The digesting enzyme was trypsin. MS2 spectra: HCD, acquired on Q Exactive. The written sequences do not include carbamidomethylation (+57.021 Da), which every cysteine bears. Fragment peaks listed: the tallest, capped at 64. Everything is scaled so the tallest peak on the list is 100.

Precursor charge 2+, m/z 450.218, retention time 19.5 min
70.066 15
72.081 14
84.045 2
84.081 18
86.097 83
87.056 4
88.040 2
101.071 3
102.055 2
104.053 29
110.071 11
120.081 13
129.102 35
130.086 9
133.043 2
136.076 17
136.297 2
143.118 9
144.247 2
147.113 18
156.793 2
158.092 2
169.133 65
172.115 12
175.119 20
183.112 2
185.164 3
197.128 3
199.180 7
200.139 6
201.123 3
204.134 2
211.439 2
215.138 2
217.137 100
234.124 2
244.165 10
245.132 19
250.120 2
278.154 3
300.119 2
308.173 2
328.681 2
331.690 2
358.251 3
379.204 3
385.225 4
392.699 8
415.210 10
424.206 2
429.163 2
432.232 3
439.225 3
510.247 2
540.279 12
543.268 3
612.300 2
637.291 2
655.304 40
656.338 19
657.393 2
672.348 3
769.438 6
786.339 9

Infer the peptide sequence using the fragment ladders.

The precursor appears at m/z 450.218 with charge 2+; its neutral mass is 898.421 Da.

The y series is read from the C-terminus and starts from water plus a proton (19.018):
y1 175.119: +156.101 = R
y3 439.225: +264.106 = a gap that fits T + Y (order open)
y4 540.279: +101.054 = T
y5 655.304: +115.025 = D
y6 786.339: +131.035 = M
Step from the final y ion to the whole peptide (MH+): 113.09 = L/I

These steps get as far as LMDT{264.106}R, leaving the gaps open. I and L are not distinguished.

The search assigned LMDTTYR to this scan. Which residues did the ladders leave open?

264.106 Da is TY, whose residues add up to 264.111.
Whole peptide: calculated 898.422 Da, measured 898.421.

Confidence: 98%
Fragment matches: 175.119: y1, 439.225: y3, 540.279: y4, 655.304: y5, 786.339: y6, 245.132: b2, 158.092: y1-17, 637.291: y5-18, 217.137: a2, 86.097: immonium L/I, 88.040: immonium D, 104.053: immonium M, 136.076: immonium Y